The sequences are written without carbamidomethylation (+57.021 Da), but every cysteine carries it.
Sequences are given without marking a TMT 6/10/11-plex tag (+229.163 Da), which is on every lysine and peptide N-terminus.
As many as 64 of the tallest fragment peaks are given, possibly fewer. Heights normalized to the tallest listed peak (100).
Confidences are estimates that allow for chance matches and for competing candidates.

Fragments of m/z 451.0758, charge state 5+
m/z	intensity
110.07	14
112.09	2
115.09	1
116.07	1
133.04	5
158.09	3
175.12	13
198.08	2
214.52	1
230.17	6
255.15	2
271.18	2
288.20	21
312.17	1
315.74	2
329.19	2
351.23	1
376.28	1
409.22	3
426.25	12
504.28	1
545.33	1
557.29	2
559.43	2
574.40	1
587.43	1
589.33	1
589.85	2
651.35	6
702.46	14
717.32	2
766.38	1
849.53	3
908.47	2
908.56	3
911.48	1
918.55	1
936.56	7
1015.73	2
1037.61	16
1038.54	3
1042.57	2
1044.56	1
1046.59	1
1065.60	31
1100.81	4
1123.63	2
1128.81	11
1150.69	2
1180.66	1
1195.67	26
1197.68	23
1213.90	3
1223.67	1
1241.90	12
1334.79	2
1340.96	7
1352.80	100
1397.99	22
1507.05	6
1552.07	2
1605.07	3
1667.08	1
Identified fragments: 175.12 y1 +R, 329.19 y3 +GP, 426.25 y4 +P, 557.29 y5 +M, 717.32 y6 +C, 587.43 b1 +K, 1015.73 b3 +KA, 1128.81 b4 +L, 1241.90 b5 +I, 1340.96 b6 +V, 1397.99 b7 +G, 158.09 y1-NH3, 255.15 y2-NH3, 312.17 y3-NH3, 409.22 y4-NH3, 559.43 a1, 1100.81 a4, 1213.90 a5, 110.07 imm(H), 112.09 imm(R-NH3), 133.04 imm(C(cam)), 230.17 intact tag
Leading candidate: KKALIVGHCMPGPR
Match probability: 0.99
PTMs: only the fixed ones
Mass error: +0.0 ppm
Explained intensity: 30%
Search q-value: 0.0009
Observed mass: 2250.343 Da
Order not fixed by the main ion series: K2-A3, G12-P13

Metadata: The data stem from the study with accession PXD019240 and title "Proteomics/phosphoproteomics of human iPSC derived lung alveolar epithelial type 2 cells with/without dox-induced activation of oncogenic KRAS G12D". This sample is of Homo sapiens origin. The sample: strain: iPSC line with NKX2-1 GFP and SFTPC tdTomato reporters; material: iPSC-derived alveolar epithelial type 2 cells; genotype: doxycycline-inducible KRAS G12D in AAVS1; extract: whole proteome; tmt mix: doxycycline vs vehicle. Proteolytic enzyme: trypsin. The spectra were recorded on Q Exactive HF-X. Processing: isotope clusters collapsed and converted to charge 1; other peaks left as measured.